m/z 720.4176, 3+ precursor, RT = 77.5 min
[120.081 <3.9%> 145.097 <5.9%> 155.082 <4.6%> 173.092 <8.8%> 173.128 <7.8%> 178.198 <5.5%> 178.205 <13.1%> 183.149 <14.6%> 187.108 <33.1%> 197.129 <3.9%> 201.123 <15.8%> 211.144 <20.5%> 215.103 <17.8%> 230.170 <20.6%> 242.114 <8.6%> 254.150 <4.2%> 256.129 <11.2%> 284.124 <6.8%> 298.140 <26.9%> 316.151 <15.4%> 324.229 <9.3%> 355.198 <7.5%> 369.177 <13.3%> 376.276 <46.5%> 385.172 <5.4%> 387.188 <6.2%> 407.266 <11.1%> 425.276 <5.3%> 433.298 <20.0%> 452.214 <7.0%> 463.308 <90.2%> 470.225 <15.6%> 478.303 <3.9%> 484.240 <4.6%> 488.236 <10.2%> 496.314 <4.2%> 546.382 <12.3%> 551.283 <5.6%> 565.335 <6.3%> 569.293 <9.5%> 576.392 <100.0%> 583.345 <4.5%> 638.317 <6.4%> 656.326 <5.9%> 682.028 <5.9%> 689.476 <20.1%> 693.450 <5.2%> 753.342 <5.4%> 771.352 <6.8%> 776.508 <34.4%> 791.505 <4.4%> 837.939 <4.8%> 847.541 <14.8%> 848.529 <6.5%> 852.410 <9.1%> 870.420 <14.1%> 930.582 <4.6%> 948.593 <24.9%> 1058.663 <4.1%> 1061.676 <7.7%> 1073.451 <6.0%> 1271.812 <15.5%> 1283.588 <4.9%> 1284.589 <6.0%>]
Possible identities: {"DVTATVDSVPLITASILSK(tmt)": "99%"}
PTMs: a TMT 6/10/11-plex tag on K19
Calculated monoisotopic mass: 2158.2300 Da
Intensity explained: 76%
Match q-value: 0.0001
Neutral mass: 2158.231 Da
Annotated peaks: 145.097 int(TA-CO); 155.082 int(TA-H2O); 173.092 int(TA); 173.128 int(VT-CO); 183.149 int(PL-CO); 187.108 a2; 197.129 int(VP); 201.123 int(VT); 211.144 int(PL); 215.103 b2; 230.170 cleaved tag; 298.140 b3-H2O; 316.151 b3; 324.229 int(PLI); 369.177 b4-H2O; 376.276 y1; 387.188 b4; 425.276 int(PLIT); 463.308 y2; 470.225 b5-H2O; 488.236 b5; 496.314 int(PLITA); 569.293 b6-H2O; 576.392 y3; 583.345 int(PLITAS); 689.476 y4; 771.352 b8-H2O; 776.508 y5; 847.541 y6; 870.420 b9-H2O; 930.582 y7-H2O; 948.593 y7; 1061.676 y8; 1271.812 y10

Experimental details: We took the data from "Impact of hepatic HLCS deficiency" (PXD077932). Sample: Mus musculus. Experimental condition: run type: fraction series; material: liver; genotype: Hlcs floxed; time: 24 h fasted; tmt mix: eGFP-injected control and iCre-injected Hlcs liver knockout; fraction: 8. Peptides were generated by digestion with trypsin. Precursors were fragmented using HCD; instrument: Orbitrap Fusion Lumos.